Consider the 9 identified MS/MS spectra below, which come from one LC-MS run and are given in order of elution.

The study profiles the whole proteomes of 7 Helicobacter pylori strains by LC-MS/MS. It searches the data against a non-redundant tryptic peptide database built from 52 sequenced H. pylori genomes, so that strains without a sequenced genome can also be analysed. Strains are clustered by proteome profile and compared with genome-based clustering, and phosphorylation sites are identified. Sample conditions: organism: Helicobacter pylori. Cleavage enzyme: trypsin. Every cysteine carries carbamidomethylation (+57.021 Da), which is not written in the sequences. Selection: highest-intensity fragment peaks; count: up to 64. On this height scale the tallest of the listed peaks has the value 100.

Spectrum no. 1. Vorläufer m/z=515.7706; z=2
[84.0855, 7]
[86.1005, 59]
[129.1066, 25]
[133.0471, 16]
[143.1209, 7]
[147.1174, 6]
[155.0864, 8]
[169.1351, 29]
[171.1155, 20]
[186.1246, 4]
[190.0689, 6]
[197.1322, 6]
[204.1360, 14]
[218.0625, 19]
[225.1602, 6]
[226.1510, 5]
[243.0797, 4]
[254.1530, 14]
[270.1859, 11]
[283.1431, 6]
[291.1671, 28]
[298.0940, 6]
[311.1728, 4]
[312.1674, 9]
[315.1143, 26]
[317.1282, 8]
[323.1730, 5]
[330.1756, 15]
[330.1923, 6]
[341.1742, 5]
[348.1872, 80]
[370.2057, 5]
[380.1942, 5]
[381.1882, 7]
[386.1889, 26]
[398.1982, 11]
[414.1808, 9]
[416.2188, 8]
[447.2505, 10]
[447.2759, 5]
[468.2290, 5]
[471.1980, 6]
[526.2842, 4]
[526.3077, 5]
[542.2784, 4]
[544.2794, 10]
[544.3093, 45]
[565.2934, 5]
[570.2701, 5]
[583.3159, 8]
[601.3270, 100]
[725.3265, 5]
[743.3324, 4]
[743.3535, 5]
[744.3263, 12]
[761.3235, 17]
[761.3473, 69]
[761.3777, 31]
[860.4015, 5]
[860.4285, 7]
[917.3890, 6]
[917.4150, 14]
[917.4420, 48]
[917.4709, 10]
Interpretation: IGVCGPVGSGK, 0.99
Mods: only the fixed ones | Monoisotopic mass: 1029.5277 Da | Error: -1.0 ppm | Measured neutral mass: 1029.527 Da
Explained peaks:
  171.12 b(2)+
  186.12 y(2)-H2O+
  204.14 y(2)+
  270.19 b(3)+
  291.17 y(3)+
  311.17 int. GPVG
  315.11 int. CGP
  317.13 int. GVC
  330.18 y(4)-H2O+
  348.19 y(4)+
  381.19 y(8)++
  414.18 int. VCGP
  447.25 y(5)+
  526.31 y(6)-H2O+
  544.31 y(6)+
  583.32 y(7)-H2O+
  601.33 y(7)+
  743.35 y(8)-H2O+
  744.33 y(8)-NH3+
  761.35 y(8)+
  860.43 y(9)+
  917.44 y(10)+

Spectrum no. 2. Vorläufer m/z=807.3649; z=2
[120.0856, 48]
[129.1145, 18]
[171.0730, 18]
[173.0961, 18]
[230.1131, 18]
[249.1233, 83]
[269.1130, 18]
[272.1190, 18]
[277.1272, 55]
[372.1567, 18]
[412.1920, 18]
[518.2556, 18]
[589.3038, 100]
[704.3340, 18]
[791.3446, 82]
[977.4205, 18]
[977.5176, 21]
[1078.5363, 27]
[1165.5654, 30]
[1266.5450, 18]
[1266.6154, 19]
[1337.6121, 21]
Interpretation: FEATSTSVSDANTQR, 0.90
Mods: none | Monoisotopic mass: 1612.7329 Da | Error: -10.9 ppm | Measured neutral mass: 1612.715 Da
Explained peaks:
  129.11 R immonium
  249.12 a(2)+
  589.30 y(5)+
  704.33 y(6)+
  1165.57 y(11)+
  1266.62 y(12)+
  1337.61 y(13)+

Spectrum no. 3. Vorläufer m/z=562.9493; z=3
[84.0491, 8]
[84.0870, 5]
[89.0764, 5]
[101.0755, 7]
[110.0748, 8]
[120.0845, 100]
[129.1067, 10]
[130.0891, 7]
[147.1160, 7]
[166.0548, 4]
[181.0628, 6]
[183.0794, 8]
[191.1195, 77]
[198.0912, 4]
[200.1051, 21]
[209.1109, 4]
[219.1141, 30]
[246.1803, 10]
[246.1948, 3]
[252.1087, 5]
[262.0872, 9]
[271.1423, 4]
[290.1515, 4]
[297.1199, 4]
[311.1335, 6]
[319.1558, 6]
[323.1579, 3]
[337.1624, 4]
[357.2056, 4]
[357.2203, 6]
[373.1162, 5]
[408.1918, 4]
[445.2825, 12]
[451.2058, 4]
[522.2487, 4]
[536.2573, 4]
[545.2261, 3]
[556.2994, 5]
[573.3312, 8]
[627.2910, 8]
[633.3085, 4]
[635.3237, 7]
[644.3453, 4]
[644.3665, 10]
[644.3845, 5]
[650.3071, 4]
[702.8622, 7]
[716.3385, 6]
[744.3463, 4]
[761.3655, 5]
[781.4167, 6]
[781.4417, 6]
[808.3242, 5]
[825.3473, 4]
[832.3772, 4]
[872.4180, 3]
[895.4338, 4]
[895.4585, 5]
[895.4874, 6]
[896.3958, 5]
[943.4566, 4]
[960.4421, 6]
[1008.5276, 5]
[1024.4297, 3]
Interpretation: AFAQNM[Oxidation]LNHAQVQAK, 0.98
Mods: oxidation on M6 | Monoisotopic mass: 1685.8308 Da | Error: -2.8 ppm | Measured neutral mass: 1685.826 Da
Explained peaks:
  110.07 H immonium
  120.08 F immonium
  130.09 y(1)-NH3+
  147.12 y(1)+
  191.12 a(2)+
  219.11 b(2)+
  290.15 b(3)+
  337.16 int. HAQ
  445.28 y(4)+
  451.21 int. NHAQ
  522.25 b(9)++
  556.30 y(5)-NH3+
  573.33 y(5)+
  635.32 y(11)++
  644.37 y(6)+
  781.44 y(7)+
  895.49 y(8)+

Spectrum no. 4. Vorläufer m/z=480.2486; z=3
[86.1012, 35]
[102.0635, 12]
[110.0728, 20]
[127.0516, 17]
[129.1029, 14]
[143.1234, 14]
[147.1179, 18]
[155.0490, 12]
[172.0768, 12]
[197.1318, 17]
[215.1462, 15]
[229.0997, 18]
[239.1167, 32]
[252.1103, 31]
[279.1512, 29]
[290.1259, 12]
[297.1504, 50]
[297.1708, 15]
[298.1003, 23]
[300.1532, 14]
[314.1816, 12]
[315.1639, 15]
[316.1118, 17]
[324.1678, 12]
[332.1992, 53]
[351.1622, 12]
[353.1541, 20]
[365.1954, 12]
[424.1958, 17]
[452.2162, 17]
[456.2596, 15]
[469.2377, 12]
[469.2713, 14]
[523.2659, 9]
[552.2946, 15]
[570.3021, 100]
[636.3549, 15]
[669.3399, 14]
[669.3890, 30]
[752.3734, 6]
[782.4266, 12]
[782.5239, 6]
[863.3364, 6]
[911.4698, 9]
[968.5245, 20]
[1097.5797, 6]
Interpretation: GNGLEGELVTHNAK, 0.90
Mods: none | Monoisotopic mass: 1437.7212 Da | Error: +1.9 ppm | Measured neutral mass: 1437.724 Da
Explained peaks:
  110.07 H immonium
  147.12 y(1)+
  155.05 b(2)-NH3+
  172.08 b(2)+
  229.10 b(3)+
  332.20 y(3)+
  456.26 y(8)++
  552.29 y(5)-H2O+
  752.37 b(8)-H2O+
  1097.58 y(10)+

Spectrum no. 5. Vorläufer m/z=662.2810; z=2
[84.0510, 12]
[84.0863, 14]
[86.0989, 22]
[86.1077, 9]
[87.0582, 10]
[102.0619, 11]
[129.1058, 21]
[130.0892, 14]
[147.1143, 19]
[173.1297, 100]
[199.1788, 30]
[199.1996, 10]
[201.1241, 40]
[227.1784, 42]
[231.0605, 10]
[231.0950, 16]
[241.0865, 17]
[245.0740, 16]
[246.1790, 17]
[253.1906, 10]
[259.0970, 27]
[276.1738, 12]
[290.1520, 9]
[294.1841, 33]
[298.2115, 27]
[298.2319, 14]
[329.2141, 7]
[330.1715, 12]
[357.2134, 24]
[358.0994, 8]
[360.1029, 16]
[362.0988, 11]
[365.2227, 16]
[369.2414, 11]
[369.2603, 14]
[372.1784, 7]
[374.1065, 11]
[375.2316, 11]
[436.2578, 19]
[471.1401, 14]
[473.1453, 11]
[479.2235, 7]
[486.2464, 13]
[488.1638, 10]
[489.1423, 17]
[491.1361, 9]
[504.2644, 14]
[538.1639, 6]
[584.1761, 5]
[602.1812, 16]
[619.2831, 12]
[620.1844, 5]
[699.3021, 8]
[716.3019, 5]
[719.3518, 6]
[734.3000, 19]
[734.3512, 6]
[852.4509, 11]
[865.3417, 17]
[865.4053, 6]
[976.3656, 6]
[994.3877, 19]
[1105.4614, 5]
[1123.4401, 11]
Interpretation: SLEEMDDEEVK, 0.99
Mods: none | Monoisotopic mass: 1322.5548 Da | Error: -5.5 ppm | Measured neutral mass: 1322.547 Da
Explained peaks:
  86.10 L/I immonium
  147.11 y(1)+
  173.13 a(2)+
  201.12 b(2)+
  246.18 y(2)+
  330.17 b(3)+
  357.21 y(3)-H2O+
  360.10 int. DDE
  362.10 int. MDD
  486.25 y(4)-H2O+
  489.14 int. DDEE
  504.26 y(4)+
  619.28 y(5)+
  716.30 y(6)-H2O+
  994.39 y(8)+
  1123.44 y(9)+

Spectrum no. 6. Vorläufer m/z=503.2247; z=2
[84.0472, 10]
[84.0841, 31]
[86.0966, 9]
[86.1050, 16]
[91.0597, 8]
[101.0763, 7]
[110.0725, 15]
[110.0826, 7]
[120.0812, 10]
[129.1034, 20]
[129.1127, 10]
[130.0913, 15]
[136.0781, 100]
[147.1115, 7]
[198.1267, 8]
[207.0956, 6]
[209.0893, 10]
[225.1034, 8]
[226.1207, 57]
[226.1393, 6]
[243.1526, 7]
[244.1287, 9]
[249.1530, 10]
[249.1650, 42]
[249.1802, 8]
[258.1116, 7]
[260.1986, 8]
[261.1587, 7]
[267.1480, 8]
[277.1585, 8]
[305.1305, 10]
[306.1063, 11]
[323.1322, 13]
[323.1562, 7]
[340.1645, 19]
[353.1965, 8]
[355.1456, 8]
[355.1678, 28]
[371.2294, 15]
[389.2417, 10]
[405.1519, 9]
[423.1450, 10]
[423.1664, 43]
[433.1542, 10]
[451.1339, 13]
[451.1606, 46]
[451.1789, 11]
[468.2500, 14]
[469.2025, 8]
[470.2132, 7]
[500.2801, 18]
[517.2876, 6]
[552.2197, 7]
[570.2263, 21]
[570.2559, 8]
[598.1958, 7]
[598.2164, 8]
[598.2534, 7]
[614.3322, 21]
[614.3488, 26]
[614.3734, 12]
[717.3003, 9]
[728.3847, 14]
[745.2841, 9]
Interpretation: [Gln->pyro-Glu]-QSDHFFNK, 0.90
Mods: cyclisation to pyroglutamate on the N-terminus | Monoisotopic mass: 1004.4352 Da | Error: -0.3 ppm | Measured neutral mass: 1004.435 Da
Explained peaks:
  110.07 H immonium
  120.08 F immonium
  147.11 y(1)+
  244.13 y(2)-NH3+
  261.16 y(2)+
  433.15 b(4)-H2O+
  451.16 b(4)+
  570.23 a(5)+
  598.22 b(5)+
  745.28 b(6)+

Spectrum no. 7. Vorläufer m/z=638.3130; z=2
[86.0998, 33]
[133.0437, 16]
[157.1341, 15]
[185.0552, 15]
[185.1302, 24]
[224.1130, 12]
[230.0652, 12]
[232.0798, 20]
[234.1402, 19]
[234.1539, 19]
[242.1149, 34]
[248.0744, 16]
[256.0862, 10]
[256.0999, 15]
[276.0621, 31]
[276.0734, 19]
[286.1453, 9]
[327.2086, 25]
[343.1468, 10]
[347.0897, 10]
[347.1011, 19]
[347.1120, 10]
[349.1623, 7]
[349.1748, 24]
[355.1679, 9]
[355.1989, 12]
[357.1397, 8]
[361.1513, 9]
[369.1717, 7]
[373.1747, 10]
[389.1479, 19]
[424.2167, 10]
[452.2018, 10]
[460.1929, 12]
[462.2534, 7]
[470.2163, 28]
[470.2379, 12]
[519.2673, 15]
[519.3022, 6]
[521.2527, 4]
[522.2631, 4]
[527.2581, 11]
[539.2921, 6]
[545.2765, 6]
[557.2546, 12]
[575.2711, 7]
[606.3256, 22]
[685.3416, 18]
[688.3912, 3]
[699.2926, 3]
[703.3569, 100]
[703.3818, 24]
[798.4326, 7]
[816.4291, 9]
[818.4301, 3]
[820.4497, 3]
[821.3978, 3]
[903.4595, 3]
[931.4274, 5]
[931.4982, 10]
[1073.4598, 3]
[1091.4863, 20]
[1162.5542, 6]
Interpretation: IACDIPSGIDSK, 0.99
Mods: only the fixed ones | Monoisotopic mass: 1274.6177 Da | Error: -4.9 ppm | Measured neutral mass: 1274.611 Da
Explained peaks:
  133.04 C(cam) immonium
  157.13 a(2)+
  185.13 b(2)+
  234.14 y(2)+
  347.10 int. ACD
  349.17 y(3)+
  389.15 int. CDI
  460.19 b(4)+
  462.25 y(4)+
  519.27 y(5)+
  557.25 int. PSGIDS
  685.34 y(7)-H2O+
  703.36 y(7)+
  798.43 y(8)-H2O+
  816.43 y(8)+
  1091.49 y(10)+
  1162.55 y(11)+

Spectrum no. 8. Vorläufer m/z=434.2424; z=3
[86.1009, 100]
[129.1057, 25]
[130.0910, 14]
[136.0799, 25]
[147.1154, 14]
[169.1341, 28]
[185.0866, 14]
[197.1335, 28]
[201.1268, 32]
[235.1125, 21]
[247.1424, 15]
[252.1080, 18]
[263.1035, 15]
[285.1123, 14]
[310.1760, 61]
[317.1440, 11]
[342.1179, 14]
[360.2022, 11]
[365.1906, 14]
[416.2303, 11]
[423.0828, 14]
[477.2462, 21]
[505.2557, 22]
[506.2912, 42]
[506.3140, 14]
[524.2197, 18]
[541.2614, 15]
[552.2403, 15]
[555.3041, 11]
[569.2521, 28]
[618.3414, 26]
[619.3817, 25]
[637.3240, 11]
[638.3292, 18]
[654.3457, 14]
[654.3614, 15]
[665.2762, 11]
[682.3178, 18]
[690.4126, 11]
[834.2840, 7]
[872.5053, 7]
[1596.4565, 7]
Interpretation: INHM[Oxidation]GIIPVYK, 0.99
Mods: oxidation on M4 | Monoisotopic mass: 1299.7009 Da | Error: +3.4 ppm | Measured neutral mass: 1299.705 Da
Explained peaks:
  147.12 y(1)+
  310.18 y(2)+
  365.19 b(3)+
  505.26 b(5)-CH4SO+
  506.29 y(4)+
  569.25 b(5)+
  619.38 y(5)+

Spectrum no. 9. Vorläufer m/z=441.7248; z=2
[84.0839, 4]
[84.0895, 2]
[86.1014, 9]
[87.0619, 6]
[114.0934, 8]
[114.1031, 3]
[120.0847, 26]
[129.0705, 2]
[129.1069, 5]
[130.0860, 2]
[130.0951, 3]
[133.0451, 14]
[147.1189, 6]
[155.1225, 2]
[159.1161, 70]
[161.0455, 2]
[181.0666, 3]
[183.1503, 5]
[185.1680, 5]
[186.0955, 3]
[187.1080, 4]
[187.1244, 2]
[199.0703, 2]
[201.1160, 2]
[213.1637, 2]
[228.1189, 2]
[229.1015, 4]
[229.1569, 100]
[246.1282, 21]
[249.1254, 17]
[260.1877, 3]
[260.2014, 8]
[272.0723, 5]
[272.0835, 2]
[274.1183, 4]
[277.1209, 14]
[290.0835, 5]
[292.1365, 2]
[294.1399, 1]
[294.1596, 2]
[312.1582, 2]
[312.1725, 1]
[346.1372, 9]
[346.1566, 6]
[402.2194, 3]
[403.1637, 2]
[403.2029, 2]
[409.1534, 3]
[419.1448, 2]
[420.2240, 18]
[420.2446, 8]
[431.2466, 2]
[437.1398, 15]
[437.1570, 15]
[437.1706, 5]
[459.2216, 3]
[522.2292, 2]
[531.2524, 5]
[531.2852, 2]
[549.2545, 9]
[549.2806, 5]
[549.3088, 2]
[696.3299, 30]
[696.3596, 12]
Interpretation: SVFECLK, 0.90
Mods: only the fixed ones | Monoisotopic mass: 881.4317 Da | Error: +3.8 ppm | Measured neutral mass: 881.435 Da
Explained peaks:
  130.09 y(1)-NH3+
  187.11 b(2)+
  260.20 y(2)+
  402.22 y(3)-H2O+
  403.20 y(3)-NH3+
  420.22 y(3)+
  531.25 y(4)-H2O+
  549.28 y(4)+
  696.33 y(5)+